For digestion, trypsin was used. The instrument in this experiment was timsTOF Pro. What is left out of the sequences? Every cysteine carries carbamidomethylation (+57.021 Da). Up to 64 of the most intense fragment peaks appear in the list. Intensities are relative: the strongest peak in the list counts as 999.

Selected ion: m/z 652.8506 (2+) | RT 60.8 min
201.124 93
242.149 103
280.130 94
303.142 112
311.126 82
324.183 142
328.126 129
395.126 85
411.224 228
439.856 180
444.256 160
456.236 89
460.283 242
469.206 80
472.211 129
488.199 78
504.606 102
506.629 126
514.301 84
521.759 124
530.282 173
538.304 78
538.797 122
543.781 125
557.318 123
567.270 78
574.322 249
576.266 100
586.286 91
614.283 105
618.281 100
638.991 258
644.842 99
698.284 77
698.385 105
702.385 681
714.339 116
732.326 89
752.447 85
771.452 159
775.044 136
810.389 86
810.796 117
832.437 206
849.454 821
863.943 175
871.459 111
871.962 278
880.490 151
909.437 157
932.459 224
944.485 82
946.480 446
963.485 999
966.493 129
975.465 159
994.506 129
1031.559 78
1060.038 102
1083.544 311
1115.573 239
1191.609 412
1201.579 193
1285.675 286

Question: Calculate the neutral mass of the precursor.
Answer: In daltons, 1303.687, from (m/z − 1.00728) × 2.

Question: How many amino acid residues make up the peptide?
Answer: It has 11 residues.

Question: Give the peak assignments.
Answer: [(460.283, "y4+"), (574.322, "y5+ +N"), (702.385, "y6+ +Q"), (849.454, "y7+ +F"), (963.485, "y8+ +N"), (538.797, "y9++ +L"), (1191.609, "y10+ +D"), (456.236, "b4+"), (944.485, "b8+"), (832.437, "y7-NH3+"), (946.480, "y8-NH3+"), (530.282, "y9-NH3++"), (586.286, "b5-NH3+"), (714.339, "b6-NH3+"), (201.124, "a2+")]

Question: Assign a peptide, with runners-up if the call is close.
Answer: IDLNFQNVSVR (secure, 99%)